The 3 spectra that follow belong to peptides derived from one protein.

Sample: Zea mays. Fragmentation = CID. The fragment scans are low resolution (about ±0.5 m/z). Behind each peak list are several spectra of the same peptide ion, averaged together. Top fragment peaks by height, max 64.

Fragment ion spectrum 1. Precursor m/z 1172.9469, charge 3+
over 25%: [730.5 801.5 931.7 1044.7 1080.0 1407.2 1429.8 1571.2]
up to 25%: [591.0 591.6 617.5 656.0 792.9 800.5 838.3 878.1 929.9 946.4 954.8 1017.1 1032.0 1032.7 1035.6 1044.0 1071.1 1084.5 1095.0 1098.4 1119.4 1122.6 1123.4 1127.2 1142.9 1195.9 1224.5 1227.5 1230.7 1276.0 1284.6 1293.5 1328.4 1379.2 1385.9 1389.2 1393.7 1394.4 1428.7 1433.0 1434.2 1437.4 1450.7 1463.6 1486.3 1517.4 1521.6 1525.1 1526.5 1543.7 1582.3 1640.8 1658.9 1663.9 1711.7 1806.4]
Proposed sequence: [TMT6plex]-AGSTALAPLDTTTPNAFDNAYYTNLLSQK[TMT6plex]
P(correct): 99%
Fragment matches:
| m/z | ion |
|---|---|
| 1044.7 | y16(2+) or b19(2+) |
| 1429.8 | y10 or b13 |
| 801.5 | b7 |
| 1407.2 | b25(2+) |
| 1571.2 | b28(2+) |
| 931.7 | y6 |
| 1080.0 | b20(2+) |
| 730.5 | b6 |
| 1095.0 | y17(2+) |
| 1035.6 | b19-H2O(2+) or y16-H2O(2+) |
| 1071.1 | b20-H2O(2+) |
| 1543.7 | y11 |
| 617.5 | b5 |
| 1293.5 | b23(2+) |
| 591.6 | y3 |
| 1227.5 | b11 |
| 800.5 | y5-NH3 |
| 1032.7 | y7 |
| 1658.9 | y12 |
| 1394.4 | y23(2+) |
| 1195.9 | y8 or y19(2+) |
| 1486.3 | y25(2+) |
| 1450.7 | y24(2+) |
| 1284.6 | b23-H2O(2+) |
| 1640.8 | b15 or y12-H2O |

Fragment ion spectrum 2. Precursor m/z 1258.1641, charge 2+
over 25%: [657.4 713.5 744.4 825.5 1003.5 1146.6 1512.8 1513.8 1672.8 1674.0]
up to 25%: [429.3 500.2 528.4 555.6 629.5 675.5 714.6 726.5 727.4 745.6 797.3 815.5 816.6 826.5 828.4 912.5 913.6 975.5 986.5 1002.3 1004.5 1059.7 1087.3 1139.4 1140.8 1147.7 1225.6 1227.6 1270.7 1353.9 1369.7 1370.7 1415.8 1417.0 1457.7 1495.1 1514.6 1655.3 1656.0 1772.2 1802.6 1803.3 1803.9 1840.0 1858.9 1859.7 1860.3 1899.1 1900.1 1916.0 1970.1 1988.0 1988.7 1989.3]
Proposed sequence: [TMT6plex]-AQVESVC[Carbamidomethyl]PGIVSC[Carbamidomethyl]ADILAVAAR
P(correct): 99%
Fragment matches:
| m/z | ion |
|---|---|
| 1512.8 | y15 |
| 1672.8 | y16 |
| 1003.5 | b7 |
| 713.5 | y7 |
| 657.4 | b4 |
| 1513.8 | y15 isotope |
| 744.4 | b5 |
| 825.5 | b6-H2O |
| 1674.0 | y16 isotope |
| 1146.6 | y11 |
| 1858.9 | y18 |
| 1004.5 | b7 isotope |
| 726.5 | b5-H2O |
| 975.5 | a7 |
| 1369.7 | b11 |
| 429.3 | b2 |
| 1988.0 | y19 |
| 1370.7 | b11 isotope |
| 1415.8 | y14 |
| 528.4 | b3 |
| 815.5 | a6 |
| 1147.7 | y11 isotope |
| 745.6 | b5 isotope |
| 1270.7 | b10 |
| 714.6 | y7 isotope |
| 1859.7 | y18 isotope |
| 1916.0 | b16 |
| 500.2 | a3 |
| 1970.1 | y19-H2O |
| 1417.0 | y14 isotope |
| 1059.7 | y10 |
| 986.5 | b7-NH3 |
| 828.4 | y8 |
| 1139.4 | b9-H2O |
| 1227.6 | y12-H2O |

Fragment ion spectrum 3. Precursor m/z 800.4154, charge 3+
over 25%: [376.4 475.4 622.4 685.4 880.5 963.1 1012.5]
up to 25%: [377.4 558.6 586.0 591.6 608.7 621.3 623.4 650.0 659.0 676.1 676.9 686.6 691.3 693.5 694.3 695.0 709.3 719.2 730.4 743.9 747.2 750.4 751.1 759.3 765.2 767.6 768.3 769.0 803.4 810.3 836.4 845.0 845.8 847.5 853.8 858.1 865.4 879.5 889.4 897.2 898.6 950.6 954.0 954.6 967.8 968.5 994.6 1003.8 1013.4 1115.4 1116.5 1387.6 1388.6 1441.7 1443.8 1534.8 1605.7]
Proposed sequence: [TMT6plex]-SFASSTSAFNSAFATAM[Oxidation]VK[TMT6plex]
P(correct): 99%
Fragment matches:
| m/z | ion |
|---|---|
| 1012.5 | y7 or b18(2+) |
| 880.5 | b16-H2O(2+) or y15-H2O(2+) |
| 963.1 | b17(2+) |
| 376.4 | y1 |
| 685.4 | b12-H2O(2+) |
| 622.4 | y3 or b4 |
| 475.4 | y2 |
| 693.5 | y4 |
| 1003.8 | b18-H2O(2+) |
| 865.4 | y6 |
| 845.0 | b15-H2O(2+) |
| 1115.4 | b9 |
| 994.6 | y7-H2O |
| 853.8 | b15(2+) |
| 847.5 | y6-H2O |
| 1387.6 | b12 |
| 968.5 | b8 or y17(2+) |
| 659.0 | b11(2+) |
| 767.6 | b13(2+) |
| 810.3 | b6 |
| 954.0 | b17-H2O(2+) |
| 1116.5 | b9 isotope |
| 709.3 | b5 |
| 377.4 | y1 isotope |
| 879.5 | b7-H2O |
| 1534.8 | b13 |
| 650.0 | b11-H2O(2+) |
| 803.4 | b14(2+) |
| 950.6 | b8-H2O |
| 691.3 | b5-H2O |
| 1605.7 | b14 |
| 586.0 | y9(2+) |
| 1388.6 | b12 isotope |

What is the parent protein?
Peroxidase 66 (PER66, A5H454).

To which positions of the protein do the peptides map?
AQVESVCPGIVSCADILAVAAR (112-133), AGSTALAPLDTTTPNAFDNAYYTNLLSQK (230-258), SFASSTSAFNSAFATAMVK (279-297).

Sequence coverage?
Of the 320 residues in the protein, the peptides cover 70, or 22%.